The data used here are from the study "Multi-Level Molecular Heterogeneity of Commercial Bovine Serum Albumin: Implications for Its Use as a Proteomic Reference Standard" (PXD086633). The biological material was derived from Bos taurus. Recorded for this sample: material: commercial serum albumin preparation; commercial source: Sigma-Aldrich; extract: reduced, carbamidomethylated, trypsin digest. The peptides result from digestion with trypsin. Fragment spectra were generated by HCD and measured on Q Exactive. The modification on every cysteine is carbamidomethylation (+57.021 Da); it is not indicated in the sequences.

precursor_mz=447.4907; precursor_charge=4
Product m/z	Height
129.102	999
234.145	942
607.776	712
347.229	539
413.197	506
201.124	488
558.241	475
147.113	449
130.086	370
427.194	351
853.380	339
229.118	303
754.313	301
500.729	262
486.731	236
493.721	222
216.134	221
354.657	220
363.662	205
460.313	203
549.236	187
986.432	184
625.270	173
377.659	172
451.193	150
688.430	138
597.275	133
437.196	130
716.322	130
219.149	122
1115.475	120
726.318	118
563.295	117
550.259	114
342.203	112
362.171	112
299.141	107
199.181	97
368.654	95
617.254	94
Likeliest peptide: VESDREHFVDLLLSK
Probability correct: 99%
Formula: C79H127N21O26
Calculated monoisotopic mass: 1785.9261 Da
Explained intensity: 63%
Cleavages seen: 11 of 14
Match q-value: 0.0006
Stretches of unproven order: S3-E6
Matched peaks: y(1) = 147.113; y(2) = 234.145; y(3) = 347.229; y(4) = 460.313; y(6) = 688.430; y(14)^3 = 563.295; b(2) = 229.118; b(6) = 716.322; b(7) = 853.380; b(7)^2 = 427.194; b(8)^2 = 500.729; b(9)^2 = 550.259; b(10)^2 = 607.776; y(1)-H2O = 129.102; y(1)-NH3 = 130.086; y(2)-H2O = 216.134; a(2) = 201.124; int DLL = 342.203; int FVD = 362.171